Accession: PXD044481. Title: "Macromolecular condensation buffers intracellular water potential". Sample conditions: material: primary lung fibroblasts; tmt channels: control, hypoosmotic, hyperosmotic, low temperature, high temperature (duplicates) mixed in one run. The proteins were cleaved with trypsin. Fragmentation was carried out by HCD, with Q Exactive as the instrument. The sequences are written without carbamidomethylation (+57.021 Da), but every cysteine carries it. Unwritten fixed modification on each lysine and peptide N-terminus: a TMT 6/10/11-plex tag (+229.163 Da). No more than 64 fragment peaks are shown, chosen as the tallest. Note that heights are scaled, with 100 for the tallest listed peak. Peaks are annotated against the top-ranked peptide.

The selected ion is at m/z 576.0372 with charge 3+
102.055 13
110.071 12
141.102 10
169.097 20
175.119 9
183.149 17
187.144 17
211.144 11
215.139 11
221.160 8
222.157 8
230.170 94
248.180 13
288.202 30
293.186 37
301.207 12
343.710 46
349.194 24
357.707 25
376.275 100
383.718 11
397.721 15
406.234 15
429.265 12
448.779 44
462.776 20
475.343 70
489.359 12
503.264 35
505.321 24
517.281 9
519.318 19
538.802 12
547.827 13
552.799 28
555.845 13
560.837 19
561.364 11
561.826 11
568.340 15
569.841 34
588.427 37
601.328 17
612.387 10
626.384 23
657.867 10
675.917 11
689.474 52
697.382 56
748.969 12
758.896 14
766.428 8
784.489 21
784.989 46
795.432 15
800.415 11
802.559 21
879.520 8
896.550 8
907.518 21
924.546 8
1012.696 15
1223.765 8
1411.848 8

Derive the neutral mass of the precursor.
The calculation (m/z − 1.00728) × 3 returns 1725.090 Da.

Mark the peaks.
m/z 102.055: imm(E)
m/z 183.149: internal-PL-CO
m/z 187.144: internal-LT-CO
m/z 211.144: internal-PL
m/z 215.139: internal-LT
m/z 230.170: whole tag
m/z 293.186: b(3)++
m/z 301.207: b(1)
m/z 349.194: b(4)-NH3++
m/z 357.707: b(4)++
m/z 376.275: y(1)
m/z 397.721: b(5)-NH3++
m/z 406.234: b(5)++
m/z 429.265: b(2)
m/z 462.776: b(6)++
m/z 475.343: y(2)
m/z 519.318: b(7)++
m/z 560.837: b(8)-H2O++
m/z 568.340: b(3)-NH3
m/z 569.841: b(8)++
m/z 588.427: y(3)
m/z 626.384: b(9)++
m/z 675.917: b(10)++
m/z 689.474: y(4)
m/z 697.382: b(4)-NH3
m/z 802.559: y(5)
m/z 896.550: a(6)
m/z 907.518: b(6)-NH3
m/z 924.546: b(6)
m/z 1012.696: y(7)

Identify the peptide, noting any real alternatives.
1. AQREPLLTLVK (secure, 99%)

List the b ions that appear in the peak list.
b1, b2, b3, b4, b5, b6, b7, b8, b9 and b10.

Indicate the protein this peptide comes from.
26S proteasome non-ATPase regulatory subunit 2 (Psmd2, Q8VDM4), residues 179 to 189.

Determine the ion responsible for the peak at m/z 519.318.
m/z 519.318 corresponds to b(7)++, i.e. the first 7 residues (AQREPLL), charge 2+.